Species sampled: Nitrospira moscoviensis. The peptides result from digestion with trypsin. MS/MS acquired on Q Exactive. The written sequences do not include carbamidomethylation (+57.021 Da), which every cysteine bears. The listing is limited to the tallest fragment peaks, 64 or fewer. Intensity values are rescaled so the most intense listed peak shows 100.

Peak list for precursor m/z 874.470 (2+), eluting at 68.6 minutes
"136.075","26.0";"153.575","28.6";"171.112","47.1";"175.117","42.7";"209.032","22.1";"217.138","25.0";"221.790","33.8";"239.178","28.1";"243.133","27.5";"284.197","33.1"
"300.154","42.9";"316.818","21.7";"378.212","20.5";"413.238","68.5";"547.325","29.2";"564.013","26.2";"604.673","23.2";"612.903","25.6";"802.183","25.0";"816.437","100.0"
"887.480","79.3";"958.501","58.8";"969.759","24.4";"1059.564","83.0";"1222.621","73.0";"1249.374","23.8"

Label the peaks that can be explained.
175.117 [y1 +R], 816.437 [y7], 887.480 [y8 +A], 958.501 [y9 +A], 1059.564 [y10 +T], 1222.621 [y11 +Y], 171.112 [b2 +IG], 284.197 [b3 +L], 413.238 [b4 +E], 243.133 [int(LE)], 300.154 [int(GLE)], 136.075 [immonium Y]

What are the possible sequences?
IGLELYTAAGPDMIKR (confidence 0.99)

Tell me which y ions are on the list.
y1, y7, y8, y9, y10 and y11.

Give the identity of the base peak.
m/z 816.437 = y7; the last 7 residues (GPDMIKR), charge 1+.